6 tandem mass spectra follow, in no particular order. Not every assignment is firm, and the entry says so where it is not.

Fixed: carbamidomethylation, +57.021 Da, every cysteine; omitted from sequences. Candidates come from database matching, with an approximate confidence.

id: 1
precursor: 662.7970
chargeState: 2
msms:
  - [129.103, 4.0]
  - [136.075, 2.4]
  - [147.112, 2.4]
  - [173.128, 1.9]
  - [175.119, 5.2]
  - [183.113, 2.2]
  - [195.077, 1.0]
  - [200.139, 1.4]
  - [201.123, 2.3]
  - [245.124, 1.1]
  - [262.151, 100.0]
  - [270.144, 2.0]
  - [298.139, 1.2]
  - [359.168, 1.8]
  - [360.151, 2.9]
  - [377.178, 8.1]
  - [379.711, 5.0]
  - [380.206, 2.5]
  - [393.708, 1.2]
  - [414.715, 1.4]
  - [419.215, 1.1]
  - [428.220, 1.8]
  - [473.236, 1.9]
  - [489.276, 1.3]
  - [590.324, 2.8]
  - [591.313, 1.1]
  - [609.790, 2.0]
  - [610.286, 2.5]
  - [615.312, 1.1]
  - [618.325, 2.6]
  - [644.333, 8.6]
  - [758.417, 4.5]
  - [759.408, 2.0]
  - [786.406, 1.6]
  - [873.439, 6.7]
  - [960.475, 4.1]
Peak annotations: no assignments
Suggested sequence: no confident match

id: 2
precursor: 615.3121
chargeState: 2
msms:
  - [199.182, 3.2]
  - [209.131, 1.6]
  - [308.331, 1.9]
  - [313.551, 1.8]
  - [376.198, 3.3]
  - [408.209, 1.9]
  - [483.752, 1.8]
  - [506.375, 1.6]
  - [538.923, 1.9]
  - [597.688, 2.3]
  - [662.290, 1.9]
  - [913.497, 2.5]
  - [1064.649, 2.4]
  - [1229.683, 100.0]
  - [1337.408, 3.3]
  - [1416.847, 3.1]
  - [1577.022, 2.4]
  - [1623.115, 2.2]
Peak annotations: no assignments
Suggested sequence: none found

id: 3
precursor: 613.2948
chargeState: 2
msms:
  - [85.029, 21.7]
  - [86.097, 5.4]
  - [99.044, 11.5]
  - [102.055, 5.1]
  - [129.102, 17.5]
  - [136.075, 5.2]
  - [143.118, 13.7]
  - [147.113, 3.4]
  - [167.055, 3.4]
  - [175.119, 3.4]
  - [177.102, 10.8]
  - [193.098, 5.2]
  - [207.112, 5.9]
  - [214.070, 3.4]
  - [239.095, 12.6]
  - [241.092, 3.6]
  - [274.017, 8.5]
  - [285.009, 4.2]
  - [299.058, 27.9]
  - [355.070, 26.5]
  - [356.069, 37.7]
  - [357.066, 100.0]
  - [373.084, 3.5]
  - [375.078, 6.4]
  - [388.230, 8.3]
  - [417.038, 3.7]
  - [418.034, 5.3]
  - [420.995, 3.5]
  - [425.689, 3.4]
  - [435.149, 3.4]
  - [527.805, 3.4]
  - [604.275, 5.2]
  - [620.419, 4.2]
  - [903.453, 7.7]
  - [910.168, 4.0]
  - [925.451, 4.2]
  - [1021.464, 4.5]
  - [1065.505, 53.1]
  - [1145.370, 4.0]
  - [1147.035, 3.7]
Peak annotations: no assignments
Suggested sequence: none found

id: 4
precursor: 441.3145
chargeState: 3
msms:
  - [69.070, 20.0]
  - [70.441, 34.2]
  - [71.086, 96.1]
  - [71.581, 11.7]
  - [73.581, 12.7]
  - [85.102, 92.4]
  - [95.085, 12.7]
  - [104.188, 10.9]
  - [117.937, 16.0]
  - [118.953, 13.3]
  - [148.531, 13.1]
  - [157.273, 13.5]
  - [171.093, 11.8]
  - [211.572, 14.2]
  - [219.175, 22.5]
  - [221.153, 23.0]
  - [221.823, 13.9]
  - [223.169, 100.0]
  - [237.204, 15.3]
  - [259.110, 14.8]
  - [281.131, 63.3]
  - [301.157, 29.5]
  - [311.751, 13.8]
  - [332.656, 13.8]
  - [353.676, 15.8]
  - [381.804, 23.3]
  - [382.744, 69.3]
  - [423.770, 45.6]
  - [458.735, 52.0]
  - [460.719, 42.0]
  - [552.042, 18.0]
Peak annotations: no assignments
Suggested sequence: unassigned

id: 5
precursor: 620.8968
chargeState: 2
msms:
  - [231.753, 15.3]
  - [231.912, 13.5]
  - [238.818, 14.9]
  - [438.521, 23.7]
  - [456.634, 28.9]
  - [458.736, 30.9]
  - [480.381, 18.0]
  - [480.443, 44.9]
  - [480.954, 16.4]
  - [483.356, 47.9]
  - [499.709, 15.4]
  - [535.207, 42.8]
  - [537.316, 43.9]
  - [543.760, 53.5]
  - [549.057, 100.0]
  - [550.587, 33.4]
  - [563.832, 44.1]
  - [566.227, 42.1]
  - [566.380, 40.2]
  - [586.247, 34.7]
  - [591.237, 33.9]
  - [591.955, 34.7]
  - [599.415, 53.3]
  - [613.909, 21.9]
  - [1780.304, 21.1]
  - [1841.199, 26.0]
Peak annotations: no assignments
Suggested sequence: not identified

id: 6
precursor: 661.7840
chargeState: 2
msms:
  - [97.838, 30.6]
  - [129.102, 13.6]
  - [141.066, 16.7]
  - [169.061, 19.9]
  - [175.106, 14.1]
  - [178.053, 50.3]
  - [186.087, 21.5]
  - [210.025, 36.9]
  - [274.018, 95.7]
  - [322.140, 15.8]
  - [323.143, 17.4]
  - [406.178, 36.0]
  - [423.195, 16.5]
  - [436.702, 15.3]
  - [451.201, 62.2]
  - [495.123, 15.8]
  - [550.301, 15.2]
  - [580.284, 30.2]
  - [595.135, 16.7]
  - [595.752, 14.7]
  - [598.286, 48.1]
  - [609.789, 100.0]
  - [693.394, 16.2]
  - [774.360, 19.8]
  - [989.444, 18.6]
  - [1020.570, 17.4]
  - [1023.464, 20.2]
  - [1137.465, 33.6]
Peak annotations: no assignments
Suggested sequence: unassigned

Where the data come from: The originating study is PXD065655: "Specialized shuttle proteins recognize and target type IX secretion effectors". Source organism: Flavobacterium johnsoniae. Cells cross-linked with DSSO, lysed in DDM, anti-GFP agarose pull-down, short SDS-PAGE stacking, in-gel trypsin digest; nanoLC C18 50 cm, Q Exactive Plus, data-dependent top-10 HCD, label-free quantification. Digestion protease: trypsin. MS used: Q Exactive Plus. The software merged each recognised isotope cluster into one peak at charge 1.